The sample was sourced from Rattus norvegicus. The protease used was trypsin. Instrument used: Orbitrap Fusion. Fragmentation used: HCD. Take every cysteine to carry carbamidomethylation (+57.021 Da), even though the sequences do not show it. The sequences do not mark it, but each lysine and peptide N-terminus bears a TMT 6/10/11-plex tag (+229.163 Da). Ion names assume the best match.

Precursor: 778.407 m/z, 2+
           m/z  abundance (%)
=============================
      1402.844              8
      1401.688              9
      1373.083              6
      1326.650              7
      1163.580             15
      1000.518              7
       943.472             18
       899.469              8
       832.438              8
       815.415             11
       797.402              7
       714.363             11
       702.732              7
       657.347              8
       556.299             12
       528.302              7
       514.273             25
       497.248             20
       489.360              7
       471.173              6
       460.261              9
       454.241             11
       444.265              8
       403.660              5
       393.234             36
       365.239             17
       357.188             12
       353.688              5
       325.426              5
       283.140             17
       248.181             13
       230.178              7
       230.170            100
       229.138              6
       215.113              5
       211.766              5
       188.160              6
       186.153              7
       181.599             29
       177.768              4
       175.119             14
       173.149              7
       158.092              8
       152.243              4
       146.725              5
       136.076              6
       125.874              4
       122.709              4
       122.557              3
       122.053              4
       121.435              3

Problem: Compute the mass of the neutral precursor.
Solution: Applying (m/z − 1.00728) × 2 yields 1554.799 Da.

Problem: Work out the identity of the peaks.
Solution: {"y(1) +R": 175.119, "y(5)": 514.273, "y(9)": 899.469, "y(10) +T": 1000.518, "y(11) +Y": 1163.580, "b(1) +Y": 393.234, "b(2) +Y": 556.299, "b(3) +T": 657.347, "b(4) +G": 714.363, "b(5) +T": 815.415, "b(6) +Q": 943.472, "y(1)-NH3": 158.092, "y(2)-NH3": 215.113, "y(5)-NH3": 497.248, "b(5)-H2O": 797.402, "a(1)": 365.239, "a(2)": 528.302, "internal PGQ": 283.140, "immonium Y": 136.076, "tag ion": 230.170}

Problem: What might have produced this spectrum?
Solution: YYTGTQVPGQGR
Confidence: firm
Other candidates: nothing close

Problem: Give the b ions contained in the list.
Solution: b1, b2, b3, b4, b5 and b6.